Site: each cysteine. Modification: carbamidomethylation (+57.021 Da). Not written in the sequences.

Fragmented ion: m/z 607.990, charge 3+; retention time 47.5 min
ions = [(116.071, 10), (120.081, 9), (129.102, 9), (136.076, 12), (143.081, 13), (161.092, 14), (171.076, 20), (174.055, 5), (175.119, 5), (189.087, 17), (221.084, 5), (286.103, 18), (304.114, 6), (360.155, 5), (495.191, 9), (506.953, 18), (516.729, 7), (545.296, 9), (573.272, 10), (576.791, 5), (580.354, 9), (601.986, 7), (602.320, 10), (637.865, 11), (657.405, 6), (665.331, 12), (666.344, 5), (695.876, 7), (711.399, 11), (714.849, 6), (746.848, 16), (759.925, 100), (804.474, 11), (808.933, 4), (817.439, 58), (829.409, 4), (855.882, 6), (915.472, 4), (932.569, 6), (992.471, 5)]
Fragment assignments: 657.405 -> y6+, 804.474 -> y7+ +F, 932.569 -> y8+ +K, 580.354 -> y11++ +GGI, 637.865 -> y12++ +D, 711.399 -> y13++ +F, 759.925 -> y14++ +P, 506.953 -> y14+++, 817.439 -> y15++ +D, 545.296 -> y15+++, 189.087 -> b2+ +ST, 304.114 -> b3+ +D, 129.102 -> y1-H2O+, 808.933 -> y15-NH3++, 171.076 -> b2-H2O+, 286.103 -> b3-H2O+, 161.092 -> a2+, 601.986 -> prec-H2O+++, 360.155 -> int DPF, 120.081 -> imm F, 602.320 -> prec-H2O+++ M+1
Possible identities:
  STDPFDGGIKFSVRPAK (99%)
Modified residues: none
Formula: C82H128N22O25
Matched intensity: 71%
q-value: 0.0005
Source protein: Chromosome condensation protein dpy-27 (dpy-27, P48996)
Position in protein: 1220-1236
Observed mass: 1820.948 Da
Residues the ladder does not order: S1-T2, G7-I9, S12-K17

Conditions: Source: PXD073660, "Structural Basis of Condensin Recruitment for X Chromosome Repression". The analysed material came from Caenorhabditis elegans. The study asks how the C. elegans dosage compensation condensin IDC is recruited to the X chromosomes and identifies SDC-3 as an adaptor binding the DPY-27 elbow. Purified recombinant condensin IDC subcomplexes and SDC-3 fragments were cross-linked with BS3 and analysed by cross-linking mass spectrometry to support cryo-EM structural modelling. Recorded for this sample: treatment: BS3 cross-linking; dose: 0.5 mM BS3; extract: in-gel trypsin digest of cross-linked bands. Enzyme: trypsin. Acquisition instrument: Orbitrap Ascend.